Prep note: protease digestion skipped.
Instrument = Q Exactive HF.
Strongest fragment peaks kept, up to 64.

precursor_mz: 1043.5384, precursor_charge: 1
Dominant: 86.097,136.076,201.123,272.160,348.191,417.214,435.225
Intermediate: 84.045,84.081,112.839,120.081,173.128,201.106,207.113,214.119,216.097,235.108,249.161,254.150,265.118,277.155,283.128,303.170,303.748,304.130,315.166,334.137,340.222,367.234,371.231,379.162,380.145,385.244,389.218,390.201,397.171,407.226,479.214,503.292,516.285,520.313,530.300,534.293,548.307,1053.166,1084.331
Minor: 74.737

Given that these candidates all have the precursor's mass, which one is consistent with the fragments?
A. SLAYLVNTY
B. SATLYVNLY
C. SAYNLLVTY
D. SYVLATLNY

The answer is A, SLAYLVNTY. The counts of b and y ions that match are 6 for A, 0 for B, 1 for C and 1 for D.

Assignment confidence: near certain
Peak assignments: imm L/I at 86.097; imm Y at 136.076; a2 at 173.128; b2 at 201.123; internal-AY-CO at 207.113; internal-VN at 214.119; internal-NT at 216.097; internal-AY at 235.108; internal-YL-CO at 249.161; y2-H2O at 265.118; b3 at 272.160; internal-YL at 277.155; y2 at 283.128; internal-VNT at 315.166; internal-LAY at 348.191; y3-H2O at 379.162; y3 at 397.171; a4 at 407.226; b4-H2O at 417.214; b4 at 435.225; y4-NH3 at 479.214; a5 at 520.313; b5-H2O at 530.300; b5 at 548.307